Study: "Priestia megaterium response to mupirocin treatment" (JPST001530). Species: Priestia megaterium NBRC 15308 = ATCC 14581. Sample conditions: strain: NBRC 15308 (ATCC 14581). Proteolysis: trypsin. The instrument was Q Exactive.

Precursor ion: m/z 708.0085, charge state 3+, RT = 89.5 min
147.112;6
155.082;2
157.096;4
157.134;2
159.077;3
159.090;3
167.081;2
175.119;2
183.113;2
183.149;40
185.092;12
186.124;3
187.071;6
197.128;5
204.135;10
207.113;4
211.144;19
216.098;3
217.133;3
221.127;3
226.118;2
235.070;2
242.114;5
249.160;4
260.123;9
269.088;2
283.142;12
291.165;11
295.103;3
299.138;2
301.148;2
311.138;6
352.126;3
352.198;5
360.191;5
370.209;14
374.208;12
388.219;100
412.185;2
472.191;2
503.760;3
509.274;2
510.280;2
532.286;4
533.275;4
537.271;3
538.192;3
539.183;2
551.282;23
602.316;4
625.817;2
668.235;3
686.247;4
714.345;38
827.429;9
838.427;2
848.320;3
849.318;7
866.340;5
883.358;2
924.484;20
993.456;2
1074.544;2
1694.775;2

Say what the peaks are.
  147.112 y1 +K
  204.135 y2 +G
  291.165 y3 +S
  388.219 y4 +P
  551.282 y5 +Y
  714.345 y6 +Y
  827.429 y7 +I
  924.484 y8 +P
  187.071 b2 +AD
  883.358 b8
  186.124 y2-H2O
  370.209 y4-H2O
  533.275 y5-H2O
  159.077 a2
  216.098 a3
  157.096 internal PS-CO
  167.081 internal PS-H2O
  183.149 internal PI-CO
  185.092 internal PS
  211.144 internal PI
  242.114 internal PSG
  283.142 internal FY-CO
  311.138 internal FY
  374.208 internal PIY
  412.185 internal TFY
  537.271 internal PIYY

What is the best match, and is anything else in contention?
ADGNNTFYITTPIYYPSGK
ID confidence: confident, 99%

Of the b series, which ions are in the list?
b2 and b8.